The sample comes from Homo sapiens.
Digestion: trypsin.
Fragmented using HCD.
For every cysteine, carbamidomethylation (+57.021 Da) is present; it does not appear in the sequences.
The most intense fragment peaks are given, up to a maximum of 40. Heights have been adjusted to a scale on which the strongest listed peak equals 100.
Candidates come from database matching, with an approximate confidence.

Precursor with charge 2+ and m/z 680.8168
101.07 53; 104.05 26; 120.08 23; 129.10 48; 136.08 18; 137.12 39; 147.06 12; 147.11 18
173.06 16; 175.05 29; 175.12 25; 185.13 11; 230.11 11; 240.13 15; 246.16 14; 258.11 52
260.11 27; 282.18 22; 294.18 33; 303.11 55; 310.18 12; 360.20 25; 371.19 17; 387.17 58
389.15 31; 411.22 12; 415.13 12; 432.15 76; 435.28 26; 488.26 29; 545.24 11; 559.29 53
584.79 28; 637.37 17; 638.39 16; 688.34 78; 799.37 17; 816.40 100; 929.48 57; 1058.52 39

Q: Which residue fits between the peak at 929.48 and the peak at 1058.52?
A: Measured gap 129.04 versus residue mass 129.04: a match to glutamate (E).

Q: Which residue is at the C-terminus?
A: Arginine (R).

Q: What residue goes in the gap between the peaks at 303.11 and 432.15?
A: The residue mass of glutamate (E) is 129.04, which matches the gap of 129.04.

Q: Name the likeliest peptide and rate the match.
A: (carb)-MQELQEAQNAR, probability 0.99

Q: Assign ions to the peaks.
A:
175.12  y1
246.16  y2
360.20  y3
488.26  y4
559.29  y5
688.34  y6
816.40  y7
929.48  y8
1058.52  y9
175.05  b1
303.11  b2
432.15  b3
545.24  b4
799.37  y7-NH3
584.79  y10-H2O(2+)
415.13  b3-NH3
147.06  a1
230.11  QE-CO internal
258.11  QE internal
371.19  QEL internal
101.07  immonium Q
104.05  immonium M

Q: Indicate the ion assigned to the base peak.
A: m/z 816.40 is due to y7, that is, the last 7 residues (QEAQNAR), charge 1+.

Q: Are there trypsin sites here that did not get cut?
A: Count: 0.